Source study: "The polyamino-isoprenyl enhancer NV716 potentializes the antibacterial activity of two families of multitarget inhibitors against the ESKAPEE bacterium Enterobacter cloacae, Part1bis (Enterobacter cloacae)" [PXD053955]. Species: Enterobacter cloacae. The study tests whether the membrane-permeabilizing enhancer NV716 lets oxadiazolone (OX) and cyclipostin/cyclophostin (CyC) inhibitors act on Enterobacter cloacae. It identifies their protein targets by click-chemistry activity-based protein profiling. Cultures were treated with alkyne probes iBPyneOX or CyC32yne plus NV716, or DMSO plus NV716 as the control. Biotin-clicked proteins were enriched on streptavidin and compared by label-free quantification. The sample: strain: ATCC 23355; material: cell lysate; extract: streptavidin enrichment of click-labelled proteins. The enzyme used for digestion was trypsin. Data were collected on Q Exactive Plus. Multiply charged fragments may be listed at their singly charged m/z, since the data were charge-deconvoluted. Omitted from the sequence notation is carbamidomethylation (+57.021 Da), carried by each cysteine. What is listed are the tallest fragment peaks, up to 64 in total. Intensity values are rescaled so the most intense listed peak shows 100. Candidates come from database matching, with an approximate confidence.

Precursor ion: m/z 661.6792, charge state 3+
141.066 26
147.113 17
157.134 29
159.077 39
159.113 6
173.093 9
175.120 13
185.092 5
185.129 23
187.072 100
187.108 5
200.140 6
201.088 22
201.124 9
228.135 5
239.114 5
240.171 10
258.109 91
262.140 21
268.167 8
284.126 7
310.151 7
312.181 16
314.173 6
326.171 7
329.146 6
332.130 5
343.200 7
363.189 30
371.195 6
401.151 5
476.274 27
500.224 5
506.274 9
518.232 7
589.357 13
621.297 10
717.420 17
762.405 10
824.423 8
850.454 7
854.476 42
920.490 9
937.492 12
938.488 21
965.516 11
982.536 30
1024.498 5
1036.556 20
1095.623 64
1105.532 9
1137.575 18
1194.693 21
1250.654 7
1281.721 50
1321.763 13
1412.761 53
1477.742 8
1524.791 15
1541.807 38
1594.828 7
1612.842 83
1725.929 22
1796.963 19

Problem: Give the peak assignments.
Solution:
147.11  y1
262.14  y2
363.19  y3
476.27  y4
589.36  y5
717.42  y6
854.48  y7
982.54  y8
1095.62  y9
1194.69  y10
1281.72  y11
1412.76  y12
1541.81  y13
1612.84  y14
1725.93  y15
1796.96  y16
187.07  b2
258.11  b3
371.20  b4
173.09  y3-H2O++
965.52  y8-NH3
1524.79  y13-NH3
762.41  y13-H2O++
1594.83  y14-H2O
159.08  a2
343.20  a4
157.13  AL-CO internal
159.11  SV-CO internal
185.13  AL internal
187.11  SV internal
201.09  EA internal
314.17  EAL internal
332.13  AEM internal

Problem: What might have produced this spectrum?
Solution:
#1 GEALAEMSVLQHQILTDK [90%]
#2 GEALAEMSVLQHQLLTDK [5%]